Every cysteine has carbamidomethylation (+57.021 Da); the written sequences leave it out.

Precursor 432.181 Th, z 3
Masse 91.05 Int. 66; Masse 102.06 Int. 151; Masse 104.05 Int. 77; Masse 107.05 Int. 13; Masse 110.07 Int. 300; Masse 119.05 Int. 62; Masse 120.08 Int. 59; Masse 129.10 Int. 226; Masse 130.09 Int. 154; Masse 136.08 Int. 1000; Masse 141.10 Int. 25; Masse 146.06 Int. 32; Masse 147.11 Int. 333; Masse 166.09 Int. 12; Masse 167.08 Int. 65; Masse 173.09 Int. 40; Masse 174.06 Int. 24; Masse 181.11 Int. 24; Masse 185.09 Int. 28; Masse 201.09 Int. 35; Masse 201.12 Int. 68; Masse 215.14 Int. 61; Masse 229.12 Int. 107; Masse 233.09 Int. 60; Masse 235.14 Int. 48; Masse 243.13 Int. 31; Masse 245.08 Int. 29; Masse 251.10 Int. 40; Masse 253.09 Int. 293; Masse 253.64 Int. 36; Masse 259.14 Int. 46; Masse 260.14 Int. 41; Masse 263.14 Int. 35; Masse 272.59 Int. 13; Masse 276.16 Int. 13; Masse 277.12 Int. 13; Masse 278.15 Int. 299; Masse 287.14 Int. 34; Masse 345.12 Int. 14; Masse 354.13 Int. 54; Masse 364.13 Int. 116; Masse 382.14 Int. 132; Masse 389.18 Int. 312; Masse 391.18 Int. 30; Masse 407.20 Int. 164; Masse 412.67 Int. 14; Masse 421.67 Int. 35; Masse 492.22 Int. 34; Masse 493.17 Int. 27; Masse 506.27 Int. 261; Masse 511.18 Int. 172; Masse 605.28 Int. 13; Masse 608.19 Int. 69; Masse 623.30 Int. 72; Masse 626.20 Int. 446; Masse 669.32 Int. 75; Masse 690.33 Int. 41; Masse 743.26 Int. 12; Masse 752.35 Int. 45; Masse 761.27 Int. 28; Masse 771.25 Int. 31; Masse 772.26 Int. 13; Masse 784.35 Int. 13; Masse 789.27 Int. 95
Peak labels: 147.11: y1+ +K, 278.15: y2+ +M, 407.20: y3+ +E, 506.27: y4+ +V, 253.64: y4++, 669.32: y5+ +Y, 253.09: b2+ +HD, 382.14: b3+ +E, 511.18: b4+ +E, 626.20: b5+ +D, 789.27: b6+ +Y, 129.10: y1-H2O+, 130.09: y1-NH3+, 260.14: y2-H2O+, 389.18: y3-H2O+, 364.13: b3-H2O+, 493.17: b4-H2O+, 608.19: b5-H2O+, 761.27: a6+, 201.12: internal-VE-CO, 229.12: internal-VE, 235.14: internal-YV-CO, 245.08: internal-DE, 263.14: internal-YV, 102.06: imm. E, 104.05: imm. M, 110.07: imm. H, 136.08: imm. Y
Hits:
1. HDEEDYVEMK	firm, 99%
Mods: none
Monoisotopic mass: 1293.5183 Da
Explained intensity: 81%
Bond coverage: 8 of 9
Observed mass: 1293.521 Da

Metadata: Sample species: Homo sapiens. Recorded for this sample: material: peripheral blood mononuclear cell nuclear extract; treatment: none (nuclear proteome); extract: nuclear extract, FASP digest; method: label-free, SAX fractionation; fraction: SAX pH 3. The peptides come from proteins digested with trypsin. Fragmentation was carried out by HCD.